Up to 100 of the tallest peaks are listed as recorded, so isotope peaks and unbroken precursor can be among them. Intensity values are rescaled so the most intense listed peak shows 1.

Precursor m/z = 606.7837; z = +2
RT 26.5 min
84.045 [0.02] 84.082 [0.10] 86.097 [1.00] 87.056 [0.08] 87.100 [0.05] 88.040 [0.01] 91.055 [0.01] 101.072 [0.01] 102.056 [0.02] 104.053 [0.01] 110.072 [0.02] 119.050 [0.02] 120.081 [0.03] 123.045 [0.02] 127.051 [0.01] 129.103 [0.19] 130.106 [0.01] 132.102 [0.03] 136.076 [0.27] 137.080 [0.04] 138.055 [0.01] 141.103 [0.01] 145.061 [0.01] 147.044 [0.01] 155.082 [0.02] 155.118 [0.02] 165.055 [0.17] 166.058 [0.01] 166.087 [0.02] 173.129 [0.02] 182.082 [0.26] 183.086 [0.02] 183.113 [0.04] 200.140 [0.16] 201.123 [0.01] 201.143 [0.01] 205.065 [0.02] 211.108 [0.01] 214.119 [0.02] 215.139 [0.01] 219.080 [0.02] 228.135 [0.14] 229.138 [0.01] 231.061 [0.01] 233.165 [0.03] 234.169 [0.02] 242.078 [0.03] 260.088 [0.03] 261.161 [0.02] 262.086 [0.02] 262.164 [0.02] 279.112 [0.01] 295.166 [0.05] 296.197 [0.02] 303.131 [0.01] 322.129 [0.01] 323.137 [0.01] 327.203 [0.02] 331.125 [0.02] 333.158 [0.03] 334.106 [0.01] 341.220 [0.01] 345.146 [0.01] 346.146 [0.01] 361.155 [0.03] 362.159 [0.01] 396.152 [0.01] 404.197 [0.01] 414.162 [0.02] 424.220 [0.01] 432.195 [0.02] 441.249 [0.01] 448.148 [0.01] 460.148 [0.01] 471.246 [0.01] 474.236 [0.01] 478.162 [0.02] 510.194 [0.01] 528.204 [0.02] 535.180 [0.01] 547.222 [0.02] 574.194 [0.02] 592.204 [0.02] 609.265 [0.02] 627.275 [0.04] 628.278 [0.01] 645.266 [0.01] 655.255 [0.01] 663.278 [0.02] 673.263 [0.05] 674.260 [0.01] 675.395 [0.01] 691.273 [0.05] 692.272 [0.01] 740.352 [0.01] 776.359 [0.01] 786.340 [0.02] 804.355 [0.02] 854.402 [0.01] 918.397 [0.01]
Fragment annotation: 86.10 imm(L/I), 87.06 imm(N), 87.10 imm(L/I) iso1, 88.04 imm(D), 104.05 imm(M), 127.05 b2-18, 136.08 imm(Y), 137.08 imm(Y) iso1, 145.06 b2, 182.08 y1, 183.09 y1 iso1, 200.14 int. IN-28, 201.14 int. IN-28 iso1, 205.07 int. M[Oxidation]G, 214.12 int. GGV, 219.08 int. AM[Oxidation], 228.14 int. IN, 229.14 int. IN iso1, 242.08 b3-18, 260.09 b3, 262.09 int. M[Oxidation]GG, 295.17 y2, 303.13 a4, 327.20 int. VIN, 331.13 b4, 334.11 int. DAM[Oxidation], 341.22 int. INI, 361.16 int. M[Oxidation]GGV, 362.16 int. M[Oxidation]GGV iso1, 414.16 b5-64, 460.15 b5-18, 478.16 b5, 528.20 b7-64, 535.18 b6, 574.19 b7-18, 592.20 b7, 627.28 b8-64, 628.28 b8-64 iso1, 663.28 a8, 673.26 b8-18, 674.26 b8-18 iso1, 691.27 b8, 692.27 b8 iso1, 776.36 a9, 786.34 b9-18, 804.36 b9, 854.40 b10-64, 918.40 b10
Peptide call: GSDAM[Oxidation]GGVINIY (prob. 99%)
Modifications: oxidation on M5; Elemental formula: C51H81N13O19S; Error: +3.0 ppm; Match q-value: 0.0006; Source protein: Putative Vitamin B12 transporter BtuB (NITMOv2_1830, A0A0K2GBC1); Protein positions: 154-165; Order taken from the database: G1-S2

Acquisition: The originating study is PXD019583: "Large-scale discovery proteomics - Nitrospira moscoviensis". The origin of the sample is Nitrospira moscoviensis. Peptides were generated by digestion with chymotrypsin. Acquisition instrument: Q Exactive.